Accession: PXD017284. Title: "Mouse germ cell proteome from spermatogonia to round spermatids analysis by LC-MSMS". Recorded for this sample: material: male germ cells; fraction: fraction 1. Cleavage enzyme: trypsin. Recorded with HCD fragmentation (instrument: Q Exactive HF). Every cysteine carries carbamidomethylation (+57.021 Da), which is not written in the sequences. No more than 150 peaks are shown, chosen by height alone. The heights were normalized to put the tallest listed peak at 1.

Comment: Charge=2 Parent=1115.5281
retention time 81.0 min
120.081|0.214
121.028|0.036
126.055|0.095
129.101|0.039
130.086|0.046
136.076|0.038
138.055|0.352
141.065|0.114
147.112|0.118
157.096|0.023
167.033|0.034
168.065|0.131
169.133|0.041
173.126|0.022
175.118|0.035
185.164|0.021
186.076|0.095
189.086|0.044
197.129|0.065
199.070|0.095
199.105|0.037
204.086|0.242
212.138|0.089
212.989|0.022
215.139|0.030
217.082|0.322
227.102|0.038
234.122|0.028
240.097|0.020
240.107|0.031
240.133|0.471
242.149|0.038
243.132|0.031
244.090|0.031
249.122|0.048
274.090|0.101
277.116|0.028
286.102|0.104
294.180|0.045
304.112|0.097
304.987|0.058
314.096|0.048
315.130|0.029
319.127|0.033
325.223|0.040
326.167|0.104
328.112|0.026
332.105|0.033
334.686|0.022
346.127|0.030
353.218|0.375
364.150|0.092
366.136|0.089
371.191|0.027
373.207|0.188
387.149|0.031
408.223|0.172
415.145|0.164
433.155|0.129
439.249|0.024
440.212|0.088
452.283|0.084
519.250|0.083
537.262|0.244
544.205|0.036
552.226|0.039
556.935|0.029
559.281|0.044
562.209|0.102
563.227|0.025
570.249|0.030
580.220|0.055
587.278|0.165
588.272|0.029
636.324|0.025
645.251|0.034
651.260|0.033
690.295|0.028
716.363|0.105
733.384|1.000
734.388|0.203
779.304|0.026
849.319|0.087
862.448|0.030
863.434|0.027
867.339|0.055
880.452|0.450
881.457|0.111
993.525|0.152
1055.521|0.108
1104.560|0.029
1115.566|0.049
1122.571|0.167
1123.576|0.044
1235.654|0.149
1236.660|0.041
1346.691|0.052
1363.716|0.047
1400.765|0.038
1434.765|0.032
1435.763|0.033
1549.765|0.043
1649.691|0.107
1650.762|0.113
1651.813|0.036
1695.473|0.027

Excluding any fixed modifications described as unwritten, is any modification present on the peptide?
No, none.

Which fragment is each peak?
imm. F (120.081); y1-18 (129.101); y1-17 (130.086); y1 (147.112); int. PV-28 (169.133); a2 (189.086); int. PV (197.129); b2-18 (199.070); int. LE-28 (215.139); b2 (217.082); int. QL (242.149); int. LE (243.132); int. EN (244.090); int. FT (249.122); int. EF (277.116); b3-18 (286.102); y2 (294.180); b3 (304.112); int. DSE-18 (314.096); int. DAQ (315.130); int. PVE (326.167); int. DSE (332.105); int. SEF (364.150); int. QLE (371.191); y3 (408.223); b4-18 (415.145); b4 (433.155); int. PVEN (440.212); y4-18 (519.250); y4 (537.262); a5 (552.226); b5-18 (562.209); b5 (580.220); int. PVENF (587.278); y5 (636.324); y6-17 (716.363); y6 (733.384); y6+i (734.388); b8-18 (849.319); y7-18 (862.448); y7-17 (863.434); b8 (867.339); y7 (880.452); y7+i (881.457); y8 (993.525); y9-18 (1104.560); y9 (1122.571); y9+i (1123.576); y10 (1235.654); y10+i (1236.660); y11-17 (1346.691); y11 (1363.716); y12 (1434.765); y12+i (1435.763); y13 (1549.765)

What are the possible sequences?
TDSEFTDAQLEIFPVENFK
Confidence: confident, 99%
Close rivals: none

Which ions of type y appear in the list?
y1, y2, y3, y4, y5, y6, y7, y8, y9, y10, y11, y12 and y13.

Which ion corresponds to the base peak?
That's y6 at m/z 733.384, in other words the last 6 residues (PVENFK), charge 1+.

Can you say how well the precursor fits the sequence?
The m/z calculates to 1115.5311, so the error is -2.7 ppm.